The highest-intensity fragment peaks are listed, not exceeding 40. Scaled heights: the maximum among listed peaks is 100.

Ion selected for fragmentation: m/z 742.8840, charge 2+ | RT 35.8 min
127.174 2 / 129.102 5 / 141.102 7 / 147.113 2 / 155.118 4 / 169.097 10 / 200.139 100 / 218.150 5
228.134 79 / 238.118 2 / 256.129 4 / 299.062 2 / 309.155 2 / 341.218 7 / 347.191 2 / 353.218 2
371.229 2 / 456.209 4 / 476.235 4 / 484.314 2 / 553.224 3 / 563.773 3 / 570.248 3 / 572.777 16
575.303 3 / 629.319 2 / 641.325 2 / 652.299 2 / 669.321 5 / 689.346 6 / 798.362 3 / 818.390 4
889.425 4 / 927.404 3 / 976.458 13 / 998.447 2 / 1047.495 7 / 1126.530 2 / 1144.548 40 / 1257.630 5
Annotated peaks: y1 at 147.113, y2 at 218.150, y3 at 347.191, y4 at 476.235, y5 at 575.303, y6 at 689.346, y7 at 818.390, y8 at 889.425, y9 at 976.458, y10 at 1047.495, y11 at 1144.548, y11++ at 572.777, y12 at 1257.630, y12++ at 629.319, b2 at 228.134, b3 at 341.218, y1-H2O at 129.102, y11-H2O at 1126.530, y11-H2O++ at 563.773, a2 at 200.139, internal PA-CO at 141.102, internal PA at 169.097, internal PAS-H2O at 238.118, internal PAS at 256.129, internal PASAE at 456.209, internal PASAEN at 570.248
Possible peptides: {"(cam)-GLLPASAENVEEAK": "70%"}
Measured neutral mass: 1483.753 Da

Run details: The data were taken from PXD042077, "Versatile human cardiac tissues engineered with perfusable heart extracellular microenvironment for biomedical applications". This one is from Sus scrofa domesticus. Decellularized porcine heart extracellular matrix (HEM) hydrogel, used as a scaffold for engineered human cardiac tissues, was profiled by bottom-up proteomics. The design tests reproducibility across production batches from one donor (A#1–A#3) and across different donor hearts (A, B, C). Conditions of this sample: material: decellularized heart extracellular matrix hydrogel. Enzyme used for proteolysis: trypsin. Fragmentation: HCD; instrument: Q Exactive HF.